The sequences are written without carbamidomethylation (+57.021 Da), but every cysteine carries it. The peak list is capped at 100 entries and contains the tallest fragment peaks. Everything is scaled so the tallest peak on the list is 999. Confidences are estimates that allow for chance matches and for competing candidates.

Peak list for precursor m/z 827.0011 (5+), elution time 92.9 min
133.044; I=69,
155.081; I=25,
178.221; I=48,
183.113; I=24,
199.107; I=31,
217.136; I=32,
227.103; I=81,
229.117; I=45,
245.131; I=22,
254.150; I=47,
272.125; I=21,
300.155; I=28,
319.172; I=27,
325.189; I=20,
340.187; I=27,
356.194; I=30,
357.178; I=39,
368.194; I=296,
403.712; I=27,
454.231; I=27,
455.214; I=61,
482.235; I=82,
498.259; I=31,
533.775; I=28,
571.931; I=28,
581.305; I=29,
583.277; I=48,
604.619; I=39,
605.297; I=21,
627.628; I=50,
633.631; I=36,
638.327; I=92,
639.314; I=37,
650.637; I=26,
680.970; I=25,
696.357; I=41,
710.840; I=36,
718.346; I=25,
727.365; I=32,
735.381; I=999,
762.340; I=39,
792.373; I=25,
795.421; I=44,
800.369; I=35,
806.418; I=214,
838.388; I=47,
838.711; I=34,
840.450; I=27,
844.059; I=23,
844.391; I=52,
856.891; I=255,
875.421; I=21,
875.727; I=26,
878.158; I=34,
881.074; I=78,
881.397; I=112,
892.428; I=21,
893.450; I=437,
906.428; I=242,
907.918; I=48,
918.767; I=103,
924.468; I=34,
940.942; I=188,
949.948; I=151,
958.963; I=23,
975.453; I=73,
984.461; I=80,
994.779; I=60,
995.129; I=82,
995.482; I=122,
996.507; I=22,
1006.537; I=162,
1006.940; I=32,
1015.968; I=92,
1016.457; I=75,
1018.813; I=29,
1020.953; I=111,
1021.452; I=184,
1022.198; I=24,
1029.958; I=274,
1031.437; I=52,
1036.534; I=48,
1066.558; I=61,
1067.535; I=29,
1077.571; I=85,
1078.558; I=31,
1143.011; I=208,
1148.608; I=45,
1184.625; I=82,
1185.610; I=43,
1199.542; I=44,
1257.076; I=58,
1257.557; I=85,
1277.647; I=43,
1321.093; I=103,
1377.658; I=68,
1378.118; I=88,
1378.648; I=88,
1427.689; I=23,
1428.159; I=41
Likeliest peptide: LMVESHHSLRDDYEVSCPELDQLVEAALSAPGVYGSR as its M+1 isotope
Estimated probability: 99%
Modified residues: only the fixed ones; Elemental formula: C177H277N49O61S2; Explained intensity: 71%; Bond coverage: 23 of 36; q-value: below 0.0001; Order not shown by the fragments: L1-M2, V3-D12, P18-E19, G35-R37
Interpreted peaks:
735.381 y7
893.450 y9
368.194 y7²⁺
1029.958 b17²⁺
856.891 b14²⁺
906.428 b15²⁺
806.418 y8
1143.011 b19²⁺
940.942 b16-H2O²⁺
1021.452 b17-NH3²⁺
1006.537 y10
949.948 b16²⁺
1020.953 b17-H2O²⁺
918.767 b23³⁺
1321.093 b22²⁺
638.327 y6
1077.571 y11
482.235 y4
227.103 int PE
881.074 b22³⁺
133.044 immonium C(cam)
455.214 int PELD
994.779 b25³⁺
1257.076 b21²⁺
1036.534 y20²⁺
583.277 int PELDQ
254.150 int PGV
838.388 b21³⁺
1148.608 y12
229.117 int VE
1199.542 b20²⁺
1277.647 y13
696.357 int PELDQL
357.178 int LDQ
604.619 b15³⁺
762.340 b19³⁺
633.631 b16³⁺
710.840 b12²⁺
217.136 a2
199.107 int PE-CO
581.305 y5
300.155 int VEA
319.172 y3
403.712 y8²⁺
340.187 int PEL
792.373 b13²⁺
718.346 y7-NH3
155.081 int PG
245.131 b2
272.125 int EAA
325.189 int APGV

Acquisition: Digestion enzyme: trypsin. Mass spectrometer Orbitrap Fusion Lumos, fragmentation HCD.